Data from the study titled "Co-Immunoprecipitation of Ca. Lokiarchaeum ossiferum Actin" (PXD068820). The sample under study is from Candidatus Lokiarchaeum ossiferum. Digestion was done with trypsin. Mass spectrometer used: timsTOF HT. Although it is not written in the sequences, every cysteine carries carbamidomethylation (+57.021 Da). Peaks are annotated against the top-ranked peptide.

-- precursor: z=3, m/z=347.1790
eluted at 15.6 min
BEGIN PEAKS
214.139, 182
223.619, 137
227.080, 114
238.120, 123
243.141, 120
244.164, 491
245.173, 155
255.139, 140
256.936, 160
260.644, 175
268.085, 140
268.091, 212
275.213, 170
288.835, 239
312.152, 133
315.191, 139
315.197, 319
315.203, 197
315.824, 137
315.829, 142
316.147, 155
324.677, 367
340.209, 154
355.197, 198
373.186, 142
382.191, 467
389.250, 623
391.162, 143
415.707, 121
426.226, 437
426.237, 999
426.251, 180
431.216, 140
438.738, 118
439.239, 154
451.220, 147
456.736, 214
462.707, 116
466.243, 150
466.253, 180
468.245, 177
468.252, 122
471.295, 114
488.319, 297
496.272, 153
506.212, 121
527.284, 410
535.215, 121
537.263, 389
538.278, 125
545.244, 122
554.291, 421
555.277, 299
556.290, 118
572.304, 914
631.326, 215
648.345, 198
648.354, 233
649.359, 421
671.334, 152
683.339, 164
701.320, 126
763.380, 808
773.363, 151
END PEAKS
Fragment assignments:
275.213 → y2
324.677 → y5 2+
373.186 → y6-H2O 2+
382.191 → y6 2+
389.250 → y3
438.738 → y7 2+
471.295 → y4-NH3
488.319 → y4
631.326 → y5-NH3
648.345 → y5
763.380 → y6
Possible peptides:
1) YIDCVNKK (confidence 0.99)
Modifications: only the fixed ones; Molecular formula: C45H74N12O14S; Error: -1.6 ppm; Share of listed intensity explained: 23%; Source protein: Glyoxylate reductase (NEF87_002044, A0ABY6HQJ2); Position in protein: 314-321; Protein's organism: Candidatus Lokiarchaeum; Residues the ladder does not order: none